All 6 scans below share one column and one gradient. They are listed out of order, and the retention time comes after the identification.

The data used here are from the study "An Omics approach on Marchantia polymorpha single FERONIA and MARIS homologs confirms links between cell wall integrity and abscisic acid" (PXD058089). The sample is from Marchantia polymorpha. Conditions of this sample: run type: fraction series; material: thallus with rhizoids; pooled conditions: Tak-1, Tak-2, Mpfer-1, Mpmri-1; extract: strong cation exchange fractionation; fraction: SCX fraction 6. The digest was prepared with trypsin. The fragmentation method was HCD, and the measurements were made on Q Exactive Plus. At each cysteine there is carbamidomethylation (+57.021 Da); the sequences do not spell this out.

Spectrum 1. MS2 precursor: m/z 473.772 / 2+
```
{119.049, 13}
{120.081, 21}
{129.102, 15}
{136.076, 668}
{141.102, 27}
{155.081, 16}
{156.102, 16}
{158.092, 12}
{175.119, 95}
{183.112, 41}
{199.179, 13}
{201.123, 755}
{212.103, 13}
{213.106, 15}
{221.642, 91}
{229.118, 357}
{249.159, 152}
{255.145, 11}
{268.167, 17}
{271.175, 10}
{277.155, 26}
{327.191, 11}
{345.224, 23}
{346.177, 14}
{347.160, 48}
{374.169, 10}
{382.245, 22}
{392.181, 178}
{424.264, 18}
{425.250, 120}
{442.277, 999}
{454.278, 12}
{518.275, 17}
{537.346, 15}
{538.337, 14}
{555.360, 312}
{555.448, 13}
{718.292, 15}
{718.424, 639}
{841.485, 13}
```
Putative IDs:
1. DLYIPGLR	almost certain
Assignments:
136.076,imm Y
155.081,int(PG)
158.092,y1-NH3
175.119,y1
201.123,a2
221.642,y4++
229.118,b2
249.159,int(LY-CO)
268.167,int(IPG)
271.175,y2-NH3
277.155,int(LY)
345.224,y3
374.169,b3-H2O
392.181,b3
424.264,y4-H2O
425.250,y4-NH3
442.277,y4
538.337,y5-NH3
555.360,y5
718.424,y6
tR = 81.0 min

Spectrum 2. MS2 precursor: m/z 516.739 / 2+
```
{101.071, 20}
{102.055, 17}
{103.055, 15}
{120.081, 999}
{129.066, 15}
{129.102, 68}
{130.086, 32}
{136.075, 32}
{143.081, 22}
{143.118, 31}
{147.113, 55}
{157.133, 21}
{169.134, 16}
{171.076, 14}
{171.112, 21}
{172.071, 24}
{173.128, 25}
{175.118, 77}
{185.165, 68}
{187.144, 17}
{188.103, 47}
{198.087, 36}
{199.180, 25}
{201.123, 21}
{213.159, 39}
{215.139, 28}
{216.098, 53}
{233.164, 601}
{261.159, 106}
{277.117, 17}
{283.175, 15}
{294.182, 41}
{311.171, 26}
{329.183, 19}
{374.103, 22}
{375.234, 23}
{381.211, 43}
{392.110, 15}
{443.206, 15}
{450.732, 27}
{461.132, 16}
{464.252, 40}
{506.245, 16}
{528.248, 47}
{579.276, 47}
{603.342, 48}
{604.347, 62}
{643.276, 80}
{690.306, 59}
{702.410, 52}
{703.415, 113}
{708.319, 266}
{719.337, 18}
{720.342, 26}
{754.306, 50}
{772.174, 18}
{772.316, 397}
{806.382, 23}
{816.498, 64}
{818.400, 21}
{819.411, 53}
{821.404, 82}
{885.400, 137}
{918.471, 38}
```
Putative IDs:
1. FLEDM(ox)SFK	almost certain
Assignments:
102.055,imm E
120.081,imm F
129.102,y1-H2O
130.086,y1-NH3
147.113,y1
233.164,a2
261.159,b2
294.182,y2
374.103,int(EDM(ox)-H2O)
381.211,y3
392.110,int(EDM(ox))
443.206,y7++
464.252,y4-CH4SO
528.248,y4
579.276,y5-CH4SO
643.276,y5
708.319,y6-CH4SO
754.306,y6-H2O
772.316,y6
821.404,y7-CH4SO
885.400,y7
tR = 54.7 min

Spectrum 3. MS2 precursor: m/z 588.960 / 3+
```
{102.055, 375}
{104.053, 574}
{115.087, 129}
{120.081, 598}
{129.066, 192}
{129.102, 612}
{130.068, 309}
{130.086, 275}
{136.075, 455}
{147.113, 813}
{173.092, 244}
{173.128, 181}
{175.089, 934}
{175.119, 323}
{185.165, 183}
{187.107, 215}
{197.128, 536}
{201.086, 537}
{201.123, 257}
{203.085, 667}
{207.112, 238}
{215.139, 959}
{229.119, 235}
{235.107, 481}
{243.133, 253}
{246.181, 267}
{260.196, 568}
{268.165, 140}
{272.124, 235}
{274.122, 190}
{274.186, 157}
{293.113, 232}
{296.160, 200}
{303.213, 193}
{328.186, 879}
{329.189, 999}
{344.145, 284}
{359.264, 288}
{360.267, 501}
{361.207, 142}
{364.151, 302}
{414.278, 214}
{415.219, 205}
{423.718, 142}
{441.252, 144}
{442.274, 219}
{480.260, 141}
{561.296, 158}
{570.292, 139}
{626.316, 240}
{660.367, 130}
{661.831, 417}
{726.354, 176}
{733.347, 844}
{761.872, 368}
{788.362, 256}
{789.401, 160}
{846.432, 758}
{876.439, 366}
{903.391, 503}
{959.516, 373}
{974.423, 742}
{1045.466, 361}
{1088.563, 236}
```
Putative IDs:
1. EIAEAYEILGDEEKR	almost certain
Assignments:
102.055,a1
136.075,imm Y
175.119,y1
215.139,a2
243.133,b2
272.124,int(AEA)
296.160,b3-H2O
303.213,y2
364.151,int(EAY)
423.718,y7++
480.260,y8++
561.296,y4
626.316,y10++
661.831,y11++
726.354,y12++
733.347,y6
761.872,y13++
846.432,y7
959.516,y8
1088.563,y9
tR = 74.9 min

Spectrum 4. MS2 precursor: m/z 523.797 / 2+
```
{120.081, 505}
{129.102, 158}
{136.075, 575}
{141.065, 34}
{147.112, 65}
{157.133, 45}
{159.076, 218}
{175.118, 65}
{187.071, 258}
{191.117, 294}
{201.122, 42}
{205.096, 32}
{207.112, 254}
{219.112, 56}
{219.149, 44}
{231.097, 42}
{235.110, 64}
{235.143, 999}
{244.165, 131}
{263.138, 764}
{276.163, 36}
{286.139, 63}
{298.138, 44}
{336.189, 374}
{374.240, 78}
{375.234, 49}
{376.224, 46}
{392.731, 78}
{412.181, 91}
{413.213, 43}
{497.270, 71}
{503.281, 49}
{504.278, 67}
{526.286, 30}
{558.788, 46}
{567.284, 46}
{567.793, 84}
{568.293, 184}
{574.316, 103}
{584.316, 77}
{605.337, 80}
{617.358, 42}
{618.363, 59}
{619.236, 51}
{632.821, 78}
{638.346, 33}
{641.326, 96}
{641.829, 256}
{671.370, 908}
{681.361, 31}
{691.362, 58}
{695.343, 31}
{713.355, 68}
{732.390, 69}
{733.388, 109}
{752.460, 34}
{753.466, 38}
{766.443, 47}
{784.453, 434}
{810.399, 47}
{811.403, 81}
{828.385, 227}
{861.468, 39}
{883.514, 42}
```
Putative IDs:
1. YVLPAENLK	almost certain
Assignments:
129.102,y1-H2O
136.075,imm Y
147.112,y1
235.143,a2
263.138,b2
298.138,int(PAE)
336.189,y6++
374.240,y3
376.224,b3
392.731,y7++
412.181,int(PAEN)
503.281,y4
574.316,y5
671.370,y6
766.443,y7-H2O
784.453,y7
883.514,y8
Likely also present: DAVFGTDKDIEVTR, charge 3, m/z 522.60; its peaks: y1 175.118, b2 187.071, y2 276.163, b3 286.139, y3 375.234, y4 504.278, y5 617.358, y6 732.390
tR = 61.4 min

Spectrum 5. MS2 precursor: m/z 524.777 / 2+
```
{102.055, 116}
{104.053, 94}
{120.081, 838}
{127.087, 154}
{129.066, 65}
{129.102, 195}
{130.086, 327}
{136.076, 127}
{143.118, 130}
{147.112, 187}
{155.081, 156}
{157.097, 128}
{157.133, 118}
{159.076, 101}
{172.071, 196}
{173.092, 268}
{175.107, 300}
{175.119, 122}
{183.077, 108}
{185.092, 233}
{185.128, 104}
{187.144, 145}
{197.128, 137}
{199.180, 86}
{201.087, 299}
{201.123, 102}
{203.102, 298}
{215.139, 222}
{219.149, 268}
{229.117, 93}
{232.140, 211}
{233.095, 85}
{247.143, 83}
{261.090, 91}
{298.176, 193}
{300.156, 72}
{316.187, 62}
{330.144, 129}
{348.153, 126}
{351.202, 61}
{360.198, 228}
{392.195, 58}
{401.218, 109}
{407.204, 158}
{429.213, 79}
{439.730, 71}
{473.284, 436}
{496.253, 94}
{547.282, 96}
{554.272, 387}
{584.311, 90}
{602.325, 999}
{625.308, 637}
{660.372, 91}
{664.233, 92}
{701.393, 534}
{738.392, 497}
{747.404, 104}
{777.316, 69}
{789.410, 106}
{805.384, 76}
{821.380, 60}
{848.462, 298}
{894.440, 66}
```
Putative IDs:
1. EAFVELQGR	almost certain
Assignments:
102.055,a1
120.081,imm F
173.092,a2
175.119,y1
183.077,b2-H2O
201.087,b2
201.123,int(VE-CO)
219.149,int(FV-CO)
229.117,int(VE)
232.140,y2
247.143,int(FV)
330.144,b3-H2O
348.153,b3
351.202,y6++
360.198,y3
429.213,b4-H2O
473.284,y4
584.311,y5-H2O
602.325,y5
701.393,y6
848.462,y7
tR = 54.5 min

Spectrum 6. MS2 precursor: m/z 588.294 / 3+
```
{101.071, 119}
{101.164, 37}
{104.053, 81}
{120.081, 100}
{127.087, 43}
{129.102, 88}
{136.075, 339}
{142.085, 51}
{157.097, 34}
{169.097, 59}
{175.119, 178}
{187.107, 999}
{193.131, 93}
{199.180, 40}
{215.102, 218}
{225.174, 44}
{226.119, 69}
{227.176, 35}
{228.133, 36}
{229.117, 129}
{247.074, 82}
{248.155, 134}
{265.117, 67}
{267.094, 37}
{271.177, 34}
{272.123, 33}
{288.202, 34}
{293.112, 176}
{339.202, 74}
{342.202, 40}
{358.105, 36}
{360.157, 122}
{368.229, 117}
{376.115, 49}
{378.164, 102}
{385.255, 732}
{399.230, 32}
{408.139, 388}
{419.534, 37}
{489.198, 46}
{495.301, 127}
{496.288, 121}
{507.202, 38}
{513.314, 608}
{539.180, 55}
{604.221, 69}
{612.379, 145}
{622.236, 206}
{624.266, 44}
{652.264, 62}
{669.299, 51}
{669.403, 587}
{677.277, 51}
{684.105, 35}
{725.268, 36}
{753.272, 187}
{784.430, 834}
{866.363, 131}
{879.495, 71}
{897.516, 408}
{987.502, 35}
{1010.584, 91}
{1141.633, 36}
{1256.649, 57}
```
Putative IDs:
1. DVYEDMLLDGVQPLR	almost certain
Assignments:
101.071,imm Q
104.053,imm M
129.102,int(GV-CO)
136.075,imm Y
157.097,int(GV)
175.119,y1
187.107,a2
193.131,y3++
199.180,int(LL-CO)
215.102,b2
226.119,int(QP)
227.176,int(LL)
228.133,int(VQ)
229.117,int(LD)
247.074,int(DM)
265.117,int(YE-CO)
271.177,y2-NH3
272.123,int(DGV)
288.202,y2
293.112,int(YE)
339.202,int(QPL)
342.202,int(LLD)
358.105,int(EDM-H2O)
360.157,b3-H2O
368.229,y3-NH3
376.115,int(EDM)
378.164,b3
385.255,y3
408.139,int(YED)
489.198,b4-H2O
495.301,y4-H2O
496.288,y4-NH3
507.202,b4
513.314,y4
539.180,int(YEDM)
604.221,b5-H2O
612.379,y5
622.236,b5
669.403,y6
753.272,b6
784.430,y7
866.363,b7
879.495,y8-H2O
897.516,y8
1010.584,y9
1141.633,y10
1256.649,y11
tR = 91.6 min